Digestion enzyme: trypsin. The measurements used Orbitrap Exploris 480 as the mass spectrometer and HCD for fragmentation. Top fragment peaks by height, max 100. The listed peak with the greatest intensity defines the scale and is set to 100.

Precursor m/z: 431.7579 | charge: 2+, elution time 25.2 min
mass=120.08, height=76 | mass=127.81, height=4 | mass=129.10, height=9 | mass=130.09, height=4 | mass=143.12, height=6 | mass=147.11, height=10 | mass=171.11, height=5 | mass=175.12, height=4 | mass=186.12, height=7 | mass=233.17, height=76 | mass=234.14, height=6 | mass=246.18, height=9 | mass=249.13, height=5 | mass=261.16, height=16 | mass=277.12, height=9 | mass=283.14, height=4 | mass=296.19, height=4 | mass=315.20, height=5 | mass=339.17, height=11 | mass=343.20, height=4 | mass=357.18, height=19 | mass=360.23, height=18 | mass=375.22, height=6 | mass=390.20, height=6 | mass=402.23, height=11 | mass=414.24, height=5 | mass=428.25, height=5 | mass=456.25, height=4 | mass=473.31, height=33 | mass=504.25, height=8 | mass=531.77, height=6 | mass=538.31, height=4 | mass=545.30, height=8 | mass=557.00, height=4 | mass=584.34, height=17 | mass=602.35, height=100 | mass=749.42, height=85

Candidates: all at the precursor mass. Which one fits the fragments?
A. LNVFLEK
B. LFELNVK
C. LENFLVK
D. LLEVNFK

(B)
b and y ions matched to peaks: 3 for A, 9 for B, 6 for C and 3 for D.

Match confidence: very strong, 99%
Assigned peaks: 120.08 -> immonium F, 129.10 -> y1-H2O, 130.09 -> y1-NH3, 147.11 -> y1, 233.17 -> a2, 246.18 -> y2, 249.13 -> FE-CO internal, 261.16 -> b2, 277.12 -> FE internal, 339.17 -> ELN-H2O internal, 343.20 -> y3-NH3, 357.18 -> ELN internal, 360.23 -> y3, 375.22 -> y6(2+), 390.20 -> b3, 456.25 -> ELNV internal, 473.31 -> y4, 504.25 -> FELN internal, 584.34 -> y5-H2O, 602.35 -> y5, 749.42 -> y6